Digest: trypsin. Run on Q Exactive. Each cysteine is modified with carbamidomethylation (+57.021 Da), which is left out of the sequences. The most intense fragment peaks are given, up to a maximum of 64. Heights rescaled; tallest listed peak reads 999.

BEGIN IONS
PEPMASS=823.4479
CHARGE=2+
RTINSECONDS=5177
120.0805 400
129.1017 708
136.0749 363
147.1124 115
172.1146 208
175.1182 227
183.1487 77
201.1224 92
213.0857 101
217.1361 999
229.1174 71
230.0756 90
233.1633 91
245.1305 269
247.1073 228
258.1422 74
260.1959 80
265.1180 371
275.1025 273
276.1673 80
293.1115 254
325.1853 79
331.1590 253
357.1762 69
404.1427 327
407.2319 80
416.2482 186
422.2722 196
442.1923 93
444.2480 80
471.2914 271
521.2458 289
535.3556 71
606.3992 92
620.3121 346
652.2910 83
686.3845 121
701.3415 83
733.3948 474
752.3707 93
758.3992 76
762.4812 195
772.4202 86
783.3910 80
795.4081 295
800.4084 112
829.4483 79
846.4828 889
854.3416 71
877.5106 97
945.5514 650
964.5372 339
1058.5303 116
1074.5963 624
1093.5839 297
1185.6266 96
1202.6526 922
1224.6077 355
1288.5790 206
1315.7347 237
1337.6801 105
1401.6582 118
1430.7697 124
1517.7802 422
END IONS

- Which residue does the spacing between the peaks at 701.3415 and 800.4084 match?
  Observed difference: 99.0669. Matching residue: valine (V). Residue mass: 99.0684.

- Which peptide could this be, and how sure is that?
  KSDIQEVILVGGMTR, probability 99%

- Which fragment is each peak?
  y_1 = 175.1182 | y_2 = 276.1673 | y_5 = 521.2458 | y_6 = 620.3121 | y_7 = 733.3948 | y_8 = 846.4828 | y_9 = 945.5514 | y_10 = 1074.5963 | y_11 = 1202.6526 | y_12 = 1315.7347 | y_13 = 1430.7697 | y_14 = 1517.7802 | b_3 = 331.1590 | b_4 = 444.2480 | b_6 = 701.3415 | b_7 = 800.4084 | y_8-NH3 = 829.4483 | y_11-NH3 = 1185.6266 | b_7-NH3 = 783.3910 | a_4 = 416.2482 | a_7 = 772.4202 | int. DI-CO = 201.1224 | int. DI = 229.1174 | int. DIQ = 357.1762
Another precursor seems to contribute: EYEMESDGVALFKK (2+, m/z 823.39): y_1 = 147.1124 | b_2 = 293.1115 | y_3 = 422.2722 | y_4 = 535.3556 | y_5 = 606.3992 | y_7 = 762.4812 | y_8 = 877.5106 | y_9 = 964.5372 | y_10 = 1093.5839